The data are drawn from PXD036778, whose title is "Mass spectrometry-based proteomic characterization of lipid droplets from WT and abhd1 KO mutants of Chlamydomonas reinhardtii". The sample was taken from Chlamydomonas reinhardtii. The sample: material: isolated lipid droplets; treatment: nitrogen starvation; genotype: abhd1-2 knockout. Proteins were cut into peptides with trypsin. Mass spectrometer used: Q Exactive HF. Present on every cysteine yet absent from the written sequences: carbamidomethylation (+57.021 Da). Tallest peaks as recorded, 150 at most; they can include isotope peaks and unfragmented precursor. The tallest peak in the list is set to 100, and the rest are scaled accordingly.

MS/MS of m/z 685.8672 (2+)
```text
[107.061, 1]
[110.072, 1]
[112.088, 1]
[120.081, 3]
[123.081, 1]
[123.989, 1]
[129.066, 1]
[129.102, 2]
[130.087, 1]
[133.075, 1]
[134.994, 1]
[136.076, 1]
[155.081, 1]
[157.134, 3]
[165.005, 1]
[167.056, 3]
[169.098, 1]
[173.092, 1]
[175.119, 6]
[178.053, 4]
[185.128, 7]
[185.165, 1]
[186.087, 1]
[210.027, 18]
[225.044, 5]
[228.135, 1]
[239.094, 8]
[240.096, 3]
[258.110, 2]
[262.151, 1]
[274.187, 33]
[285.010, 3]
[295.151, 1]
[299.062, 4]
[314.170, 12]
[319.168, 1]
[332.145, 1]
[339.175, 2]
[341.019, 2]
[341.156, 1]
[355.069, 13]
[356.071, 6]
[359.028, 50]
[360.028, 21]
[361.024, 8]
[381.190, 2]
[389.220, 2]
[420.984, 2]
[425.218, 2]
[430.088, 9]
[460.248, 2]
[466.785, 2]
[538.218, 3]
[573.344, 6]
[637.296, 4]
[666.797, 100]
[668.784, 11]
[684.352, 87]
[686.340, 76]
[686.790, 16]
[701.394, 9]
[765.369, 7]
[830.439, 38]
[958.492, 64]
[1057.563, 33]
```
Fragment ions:
y1 +R	175.12
y2 +V	274.19
y3 +D	389.22
y4 +A	460.25
y5 +I	573.34
y6 +Q	701.39
y7 +E	830.44
y8 +Q	958.49
y9 +V	1057.56
b2 +IA	185.13
b3 +E	314.17
a2	157.13
internal VQ	228.14
internal QE-H2O	240.10
internal QE	258.11
Imm-R-NH3	112.09
Ranked matches: {"IAEVQEQIADVR": "99%"}
Monoisotopic mass: 1369.7201 Da
Mass error: -0.2 ppm
Order taken from the database: I1-A2